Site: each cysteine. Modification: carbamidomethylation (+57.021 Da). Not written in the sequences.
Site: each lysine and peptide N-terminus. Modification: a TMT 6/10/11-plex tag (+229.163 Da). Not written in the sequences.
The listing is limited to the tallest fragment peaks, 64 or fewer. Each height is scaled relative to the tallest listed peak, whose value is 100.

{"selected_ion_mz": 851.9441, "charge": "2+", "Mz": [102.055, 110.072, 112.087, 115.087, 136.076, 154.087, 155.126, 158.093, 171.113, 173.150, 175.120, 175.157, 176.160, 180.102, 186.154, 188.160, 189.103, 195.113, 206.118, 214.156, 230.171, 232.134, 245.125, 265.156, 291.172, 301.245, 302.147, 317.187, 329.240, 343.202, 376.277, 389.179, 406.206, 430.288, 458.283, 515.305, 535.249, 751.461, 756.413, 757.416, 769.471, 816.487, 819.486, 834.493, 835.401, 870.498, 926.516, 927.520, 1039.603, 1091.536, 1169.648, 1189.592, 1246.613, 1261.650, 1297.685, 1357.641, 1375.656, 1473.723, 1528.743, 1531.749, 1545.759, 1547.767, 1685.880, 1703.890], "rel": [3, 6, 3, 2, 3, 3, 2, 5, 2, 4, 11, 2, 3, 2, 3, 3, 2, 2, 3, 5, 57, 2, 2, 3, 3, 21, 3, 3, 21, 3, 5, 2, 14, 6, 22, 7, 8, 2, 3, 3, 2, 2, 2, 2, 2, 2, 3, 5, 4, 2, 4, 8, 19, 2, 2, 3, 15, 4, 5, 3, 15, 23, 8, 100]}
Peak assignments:
ion	m/z
cleaved tag	230.171
b2	458.283
b1	329.240
a1	301.245
y4	406.206
y1	175.120
y5	535.249
b3	515.305
a2	430.288
y1-NH3	158.093
b9	1039.603
b8	926.516
y3-NH3	302.147
b6	756.413
immonium R-NH3	112.087
immonium E	102.055
y4-NH3	389.179
y11	1091.536
b11	1297.685
y2-NH3	245.125
Likeliest peptide: VEGPGSLGLEESGSR (confidence 99%)
PTMs: only the fixed ones
Molecular formula: C68[13C]4H120N19[15N]O27
Calculated mass: 1701.8736 Da
Precursor mass error: +0.0 ppm
Backbone bonds with an ion: 10 of 14
Protein match: Nuclear inhibitor of protein phosphatase 1 (PPP1R8, Q12972)

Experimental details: Organism(s): Homo sapiens. Sample details: strain: iPSC line with NKX2-1 GFP and SFTPC tdTomato reporters; material: iPSC-derived alveolar epithelial type 2 cells; genotype: doxycycline-inducible KRAS G12D in AAVS1; extract: whole proteome; tmt mix: doxycycline vs vehicle. Protease: trypsin. These spectra were measured on Q Exactive HF-X. Charge deconvolution was applied to those fragments whose charge was readable.